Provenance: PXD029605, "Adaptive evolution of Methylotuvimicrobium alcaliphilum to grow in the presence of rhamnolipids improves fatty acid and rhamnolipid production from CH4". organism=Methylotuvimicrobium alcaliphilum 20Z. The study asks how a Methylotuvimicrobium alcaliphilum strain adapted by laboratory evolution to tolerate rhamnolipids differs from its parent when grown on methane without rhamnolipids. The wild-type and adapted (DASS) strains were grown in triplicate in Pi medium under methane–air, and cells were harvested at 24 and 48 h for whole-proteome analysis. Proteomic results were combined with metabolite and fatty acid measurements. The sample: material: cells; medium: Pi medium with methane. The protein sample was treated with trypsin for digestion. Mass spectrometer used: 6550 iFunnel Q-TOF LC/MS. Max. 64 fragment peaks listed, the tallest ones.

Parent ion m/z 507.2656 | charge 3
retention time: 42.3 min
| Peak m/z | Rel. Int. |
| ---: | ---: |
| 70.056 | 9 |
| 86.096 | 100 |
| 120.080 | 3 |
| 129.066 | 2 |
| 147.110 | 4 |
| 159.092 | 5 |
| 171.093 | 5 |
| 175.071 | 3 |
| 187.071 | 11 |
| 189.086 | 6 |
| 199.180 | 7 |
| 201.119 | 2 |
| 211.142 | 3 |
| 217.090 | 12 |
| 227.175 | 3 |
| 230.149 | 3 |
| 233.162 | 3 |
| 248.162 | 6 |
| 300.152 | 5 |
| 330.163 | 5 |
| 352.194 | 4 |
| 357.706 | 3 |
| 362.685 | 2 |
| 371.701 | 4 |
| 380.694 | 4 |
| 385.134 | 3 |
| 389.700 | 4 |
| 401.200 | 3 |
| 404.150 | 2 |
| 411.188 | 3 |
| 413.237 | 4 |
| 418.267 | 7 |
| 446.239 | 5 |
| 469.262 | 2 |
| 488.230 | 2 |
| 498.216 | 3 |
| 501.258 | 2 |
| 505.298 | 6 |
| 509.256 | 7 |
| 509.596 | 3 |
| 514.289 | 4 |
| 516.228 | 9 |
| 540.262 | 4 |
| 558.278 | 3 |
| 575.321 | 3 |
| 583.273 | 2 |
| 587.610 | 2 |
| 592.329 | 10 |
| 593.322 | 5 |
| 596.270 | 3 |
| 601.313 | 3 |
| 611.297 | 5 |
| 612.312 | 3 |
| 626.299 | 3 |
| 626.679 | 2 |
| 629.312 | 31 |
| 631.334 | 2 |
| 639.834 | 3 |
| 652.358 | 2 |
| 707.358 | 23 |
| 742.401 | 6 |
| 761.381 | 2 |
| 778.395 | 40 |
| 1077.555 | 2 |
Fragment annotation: 248.162 [y2 +TK]; 418.267 [y4 +GL]; 505.298 [y5 +S]; 592.329 [y6 +S]; 707.358 [y7 +D]; 778.395 [y8 +A]; 389.700 [y8^2]; 446.239 [y9^2 +I]; 1077.555 [y11 +DA]; 652.358 [y13^2 +LI]; 330.163 [b3 +SEL]; 558.278 [b5 +ID]; 629.312 [b6 +A]; 742.401 [b7 +I]; 230.149 [y2-H2O]; 380.694 [y8-H2O^2]; 540.262 [b5-H2O]; 611.297 [b6-H2O]; 189.086 [a2]; 501.258 [parent-H2O^3]; 175.071 [SS internal]; 187.071 [DA internal]; 199.180 [LI-CO internal]; 227.175 [LI internal]; 413.237 [LIDA internal]; 86.096 [Imm-L/I]
Suggested sequence: SELIDAIADSSGLTK
P(correct): 99%
Mods: none
Calculated mass: 1518.7777 Da
Precursor error: -1.8 ppm
Intensity explained: 68%
Protein match: DNA-binding protein HU-beta (NS1) (HU-1) (hupB, G4T2I3)
Taxon: Methylotuvimicrobium alcaliphilum
Order taken from the database: S1-E2, G12-L13, T14-K15